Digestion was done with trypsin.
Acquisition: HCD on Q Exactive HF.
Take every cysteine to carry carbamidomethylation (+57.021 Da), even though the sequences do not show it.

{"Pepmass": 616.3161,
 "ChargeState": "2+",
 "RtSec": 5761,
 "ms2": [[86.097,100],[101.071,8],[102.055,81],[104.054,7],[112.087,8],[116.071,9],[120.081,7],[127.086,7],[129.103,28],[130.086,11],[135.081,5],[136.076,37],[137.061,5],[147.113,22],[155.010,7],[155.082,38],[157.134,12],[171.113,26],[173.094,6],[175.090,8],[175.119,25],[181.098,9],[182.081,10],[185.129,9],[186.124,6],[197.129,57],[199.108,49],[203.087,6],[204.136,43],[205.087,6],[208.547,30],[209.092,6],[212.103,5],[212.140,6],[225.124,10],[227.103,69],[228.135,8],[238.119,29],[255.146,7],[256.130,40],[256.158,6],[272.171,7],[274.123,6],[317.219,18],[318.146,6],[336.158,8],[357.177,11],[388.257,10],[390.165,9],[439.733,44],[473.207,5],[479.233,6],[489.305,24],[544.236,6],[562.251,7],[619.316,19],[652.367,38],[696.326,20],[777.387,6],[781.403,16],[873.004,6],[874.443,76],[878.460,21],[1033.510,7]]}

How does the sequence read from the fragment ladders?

Precursor (2+) at m/z 616.3161: neutral mass 1230.618 Da.

y series, reading in from the C-terminus, initial value water plus a proton (19.018):
y1 147.113: +128.095 = K
y2 204.136: +57.023 = G
y3 317.219: +113.083 = L/I
y4 388.257: +71.038 = A
y5 489.305: +101.048 = T
y6 652.367: +163.062 = Y
y7 781.403: +129.036 = E
y8 878.460: +97.057 = P
MH+ - last y ion: 353.16 = residues not identified by this step

So far the sequence reads <353.16>PEYTALGK, with masses in place of the unread parts. Mass does not tell L from I, so L stands for either.

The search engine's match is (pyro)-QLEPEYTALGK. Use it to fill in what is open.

(pyro)-QLE accounts for the 353.16 gap (calc. 353.159).
Whole peptide: calculated 1230.613 Da, measured 1230.618.

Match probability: 99%
Ions assigned:
86.097,imm L/I
101.071,imm Q
102.055,imm E
129.103,y1-H2O
130.086,y1-NH3
136.076,imm Y
147.113,y1
186.124,y2-H2O
197.129,a2
204.136,y2
225.124,b2
317.219,y3
336.158,b3-H2O
388.257,y4
390.165,int. PEY
439.733,y8++
489.305,y5
562.251,b5-H2O
652.367,y6
781.403,y7
878.460,y8